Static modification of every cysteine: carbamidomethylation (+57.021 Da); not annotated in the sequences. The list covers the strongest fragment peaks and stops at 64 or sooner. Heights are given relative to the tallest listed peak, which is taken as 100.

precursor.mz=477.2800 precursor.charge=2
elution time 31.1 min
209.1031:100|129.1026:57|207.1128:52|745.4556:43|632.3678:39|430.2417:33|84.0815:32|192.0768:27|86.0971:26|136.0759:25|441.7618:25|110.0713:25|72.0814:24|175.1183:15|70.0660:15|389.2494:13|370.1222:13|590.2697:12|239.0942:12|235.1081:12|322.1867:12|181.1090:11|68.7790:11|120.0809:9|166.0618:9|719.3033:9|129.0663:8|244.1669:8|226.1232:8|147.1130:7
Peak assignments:
175.12,y1
389.25,y3
632.37,y5
745.46,y6
441.76,y7++
209.10,b2
322.19,b3
181.11,a2
84.08,K-NH3 immonium
86.10,L/I immonium
110.07,H immonium
Suggested sequence: AHLKDTIR
P(correct): 99%
Other contenders: none in contention
Elemental formula: C41H72N14O12
Theoretical neutral mass: 952.5454 Da
Mass error: +0.0 ppm
Share of listed intensity explained: 49%
Stretches of unproven order: K4-D5, T6-I7

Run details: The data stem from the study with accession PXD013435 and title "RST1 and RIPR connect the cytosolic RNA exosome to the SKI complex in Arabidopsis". The biological material was derived from Arabidopsis thaliana. Co-immunoprecipitation proteomics in Arabidopsis flower buds to identify partners of the cytosolic RNA exosome. GFP-tagged RST1, RIPR, RRP41, RRP45B/CER7 and RRP45A were used as baits, compared with control IPs (wild type or free GFP with anti-GFP antibodies, and anti-HA IPs). The sample was digested using trypsin. Spectra from Q Exactive.